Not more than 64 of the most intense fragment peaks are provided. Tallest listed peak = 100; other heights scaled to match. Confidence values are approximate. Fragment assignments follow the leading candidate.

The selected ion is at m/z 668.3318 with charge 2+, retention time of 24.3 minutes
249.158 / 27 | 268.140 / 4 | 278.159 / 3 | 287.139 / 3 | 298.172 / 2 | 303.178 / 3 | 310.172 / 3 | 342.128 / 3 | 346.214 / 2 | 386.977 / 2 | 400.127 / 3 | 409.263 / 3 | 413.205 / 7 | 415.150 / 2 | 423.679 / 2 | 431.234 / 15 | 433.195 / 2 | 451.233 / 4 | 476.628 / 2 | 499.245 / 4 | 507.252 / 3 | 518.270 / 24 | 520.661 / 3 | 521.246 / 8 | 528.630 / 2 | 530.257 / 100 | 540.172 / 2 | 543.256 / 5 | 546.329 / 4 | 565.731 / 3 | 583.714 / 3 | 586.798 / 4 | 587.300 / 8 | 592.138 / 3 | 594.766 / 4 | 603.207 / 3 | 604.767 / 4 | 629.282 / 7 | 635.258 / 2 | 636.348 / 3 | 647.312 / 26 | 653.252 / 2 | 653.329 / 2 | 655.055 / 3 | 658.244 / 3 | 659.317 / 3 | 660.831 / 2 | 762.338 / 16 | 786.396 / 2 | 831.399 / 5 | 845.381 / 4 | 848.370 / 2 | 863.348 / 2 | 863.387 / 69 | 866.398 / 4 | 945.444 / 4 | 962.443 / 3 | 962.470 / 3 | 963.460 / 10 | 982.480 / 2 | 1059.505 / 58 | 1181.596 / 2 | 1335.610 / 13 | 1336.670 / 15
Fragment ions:
303.178  y_2 +QR
431.234  y_4 +GA
518.270  y_5 +S
647.312  y_6 +E
762.338  y_7 +D
863.387  y_8 +T
1059.505  y_10 +PV
530.257  y_10^2+
586.798  y_11^2+ +L
962.443  b_9
845.381  y_8-18
423.679  y_8-17^2+
521.246  y_10-18^2+
249.158  a_2
346.214  a_3
659.317  precursor-18^2+
413.205  PVTD internal
629.282  PVTDES internal
Matches:
1) YLPVTDESGAQR - 99%
Mods: none
Chemical formula: C57H90N16O21
Calculated mass: 1334.6466 Da
Explained intensity: 69%
Cleavages seen: 9 of 11
Source protein: PAS-family GGDEF/EAL protein (CCNA_00692, A0A0H3C5D0)
Protein positions: 98-109
Taxon: Caulobacter vibrioides
Measured neutral mass: 1334.649 Da
Residues the ladder does not order: P3-V4, Q11-R12

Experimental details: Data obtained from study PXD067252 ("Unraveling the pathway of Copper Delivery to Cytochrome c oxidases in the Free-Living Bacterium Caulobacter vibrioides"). The material is from Caulobacter vibrioides NA1000. Experimental condition: strain: NA1000; material: whole cells. The digestion used trypsin. Mass spectrometer: timsTOF Pro.